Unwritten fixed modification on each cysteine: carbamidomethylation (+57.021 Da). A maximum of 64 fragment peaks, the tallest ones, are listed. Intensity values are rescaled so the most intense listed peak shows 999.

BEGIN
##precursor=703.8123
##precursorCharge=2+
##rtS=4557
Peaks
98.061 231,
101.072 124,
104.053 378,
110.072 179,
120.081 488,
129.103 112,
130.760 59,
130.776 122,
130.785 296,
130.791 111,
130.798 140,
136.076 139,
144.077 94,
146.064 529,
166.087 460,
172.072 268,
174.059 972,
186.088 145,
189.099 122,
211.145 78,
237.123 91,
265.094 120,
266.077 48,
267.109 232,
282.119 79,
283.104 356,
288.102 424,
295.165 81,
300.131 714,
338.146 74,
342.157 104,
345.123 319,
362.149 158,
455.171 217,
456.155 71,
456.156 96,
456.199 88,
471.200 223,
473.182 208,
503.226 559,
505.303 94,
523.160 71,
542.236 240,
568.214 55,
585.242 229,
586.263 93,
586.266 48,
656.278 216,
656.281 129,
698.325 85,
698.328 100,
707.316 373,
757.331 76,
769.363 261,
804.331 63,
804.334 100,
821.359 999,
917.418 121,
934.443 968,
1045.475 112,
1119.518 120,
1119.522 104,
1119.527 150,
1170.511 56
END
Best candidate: [Acetyl]-MNGQLNGFHEAF
Match probability: 99%
Alternative assignments: nothing close
Modifications: acetylation on the N-terminus
Calculated monoisotopic mass: 1405.6085 Da
Cleavages seen: 10 of 11
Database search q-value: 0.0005
Taxon: Homo sapiens
Precursor neutral mass: 1405.610 Da
Stretches of unproven order: H9-E10
Explained peaks: y7 = 821.359; b1 = 174.059; y8 = 934.443; int NGQ = 300.131; y4 = 503.226; a1 = 146.064; immonium F = 120.081; y1 = 166.087; b2 = 288.102; immonium M = 104.053; y6 = 707.316; b3 = 345.123; int NG = 172.072; int HE = 267.109; int GFHE = 471.200; b4-18 = 455.171; b4 = 473.182; immonium H = 110.072; int GQ = 186.088; immonium Q = 101.072; y8-17 = 917.418; y9-17 = 1045.475; y10 = 1119.522; int GFH = 342.157; int NG-28 = 144.077; y2 = 237.123; int NGFH = 456.199; b7 = 757.331; int HEA = 338.146; b4-17 = 456.155; y7-17 = 804.331; b10 = 1170.511; b5 = 586.266

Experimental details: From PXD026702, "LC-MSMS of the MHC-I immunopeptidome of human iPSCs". Species: Homo sapiens. Digestion: none; peptides measured without protease treatment. Instrument used: Q Exactive HF.